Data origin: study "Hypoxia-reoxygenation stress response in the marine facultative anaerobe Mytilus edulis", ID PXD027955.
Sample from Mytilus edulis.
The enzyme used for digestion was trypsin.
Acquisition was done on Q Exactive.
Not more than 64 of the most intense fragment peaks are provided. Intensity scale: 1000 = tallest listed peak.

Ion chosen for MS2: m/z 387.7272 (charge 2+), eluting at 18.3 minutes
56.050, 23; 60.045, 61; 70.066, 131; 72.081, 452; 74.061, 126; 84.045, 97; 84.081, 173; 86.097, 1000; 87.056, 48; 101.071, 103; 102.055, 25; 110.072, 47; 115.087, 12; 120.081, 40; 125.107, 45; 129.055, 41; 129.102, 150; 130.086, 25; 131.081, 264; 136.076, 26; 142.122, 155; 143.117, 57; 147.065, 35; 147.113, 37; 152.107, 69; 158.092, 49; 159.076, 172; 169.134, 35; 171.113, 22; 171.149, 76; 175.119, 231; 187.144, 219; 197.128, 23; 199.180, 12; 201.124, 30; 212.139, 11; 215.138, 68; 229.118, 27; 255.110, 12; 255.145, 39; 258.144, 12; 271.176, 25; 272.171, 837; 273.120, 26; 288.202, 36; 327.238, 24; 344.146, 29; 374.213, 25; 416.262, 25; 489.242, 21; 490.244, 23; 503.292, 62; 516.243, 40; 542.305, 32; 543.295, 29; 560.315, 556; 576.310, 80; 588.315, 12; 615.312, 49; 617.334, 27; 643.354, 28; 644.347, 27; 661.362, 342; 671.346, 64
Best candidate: LTGSQLR
P(correct): 98%
Competing matches: none
Formula: C32H59N11O11
Error: +0.4 ppm
Explained intensity: 53%
Precursor neutral mass: 773.440 Da
Order not fixed by the main ion series: none
Interpreted peaks: {"60.045": "S immonium", "74.061": "T immonium", "84.045": "Q-NH3 immonium", "86.097": "L/I immonium", "101.071": "Q immonium", "131.081": "internal TG-CO", "158.092": "y1-NH3", "159.076": "internal TG", "175.119": "y1", "187.144": "a2", "197.128": "b2-H2O", "215.138": "b2", "255.110": "internal GSQ-H2O", "271.176": "y2-NH3", "273.120": "internal GSQ", "288.202": "y2", "416.262": "y3", "503.292": "y4", "542.305": "y5-H2O", "560.315": "y5", "643.354": "y6-H2O", "661.362": "y6"}